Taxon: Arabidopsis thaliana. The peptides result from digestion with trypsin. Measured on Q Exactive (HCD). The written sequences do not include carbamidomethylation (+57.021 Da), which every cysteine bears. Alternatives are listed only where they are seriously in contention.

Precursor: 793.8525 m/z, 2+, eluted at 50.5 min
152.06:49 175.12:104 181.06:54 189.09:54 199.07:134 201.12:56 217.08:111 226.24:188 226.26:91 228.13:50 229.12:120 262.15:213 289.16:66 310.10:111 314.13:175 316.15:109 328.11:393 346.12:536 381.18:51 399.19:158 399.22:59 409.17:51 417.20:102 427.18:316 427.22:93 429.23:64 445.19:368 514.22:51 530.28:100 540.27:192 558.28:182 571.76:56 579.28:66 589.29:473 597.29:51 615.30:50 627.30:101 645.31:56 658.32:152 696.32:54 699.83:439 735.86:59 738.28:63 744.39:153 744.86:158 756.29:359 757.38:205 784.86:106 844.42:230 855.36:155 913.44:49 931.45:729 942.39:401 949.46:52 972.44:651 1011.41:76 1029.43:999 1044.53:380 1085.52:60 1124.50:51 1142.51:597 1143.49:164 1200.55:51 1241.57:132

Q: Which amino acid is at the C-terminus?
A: Arginine, written R.

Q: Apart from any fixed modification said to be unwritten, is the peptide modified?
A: Yes, list phosphorylation on S9.

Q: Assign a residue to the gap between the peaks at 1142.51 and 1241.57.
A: Observed difference: 99.06. Matching residue: valine (V). Residue mass: 99.07.

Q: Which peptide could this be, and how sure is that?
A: {"ESEVLSSVS(+79.97)PTESR": "99%"}

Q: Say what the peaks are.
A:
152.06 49 ?
175.12 104 y1
181.06 54 ?
189.09 54 a2
199.07 134 b2-H2O
201.12 56 int(LS)
217.08 111 b2
226.24 188 ?
226.26 91 ?
228.13 50 ?
229.12 120 int(EV)
262.15 213 y2
289.16 66 ?
310.10 111 ?
314.13 175 ?
316.15 109 int(SEV)
328.11 393 b3-H2O
346.12 536 b3
381.18 51 ?
399.19 158 ?
399.22 59 ?
409.17 51 ?
417.20 102 a4
427.18 316 b4-H2O
427.22 93 ?
429.23 64 int(SEVL)
445.19 368 b4
514.22 51 ?
530.28 100 a5
540.27 192 b5-H2O
558.28 182 b5
571.76 56 y10^2+
579.28 66 ?
589.29 473 y5
597.29 51 ?
615.30 50 ?
627.30 101 b6-H2O
645.31 56 b6
658.32 152 y6-H3PO4
696.32 54 ?
699.83 439 ?
735.86 59 ?
738.28 63 y6-H2O
744.39 153 ?
744.86 158 precursor-H3PO4^2+
756.29 359 y6
757.38 205 y7-H3PO4
784.86 106 ?
844.42 230 y8-H3PO4
855.36 155 y7
913.44 49 ?
931.45 729 y9-H3PO4
942.39 401 y8
949.46 52 ?
972.44 651 ?
1011.41 76 y9-H2O
1029.43 999 y9
1044.53 380 y10-H3PO4
1085.52 60 ?
1124.50 51 y10-H2O
1142.51 597 y10
1143.49 164 ?
1200.55 51 ?
1241.57 132 y11

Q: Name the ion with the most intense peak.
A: Peak m/z 1029.43 -> y9: the last 9 residues (SSVSPTESR), charge 1+.

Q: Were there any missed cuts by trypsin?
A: None present.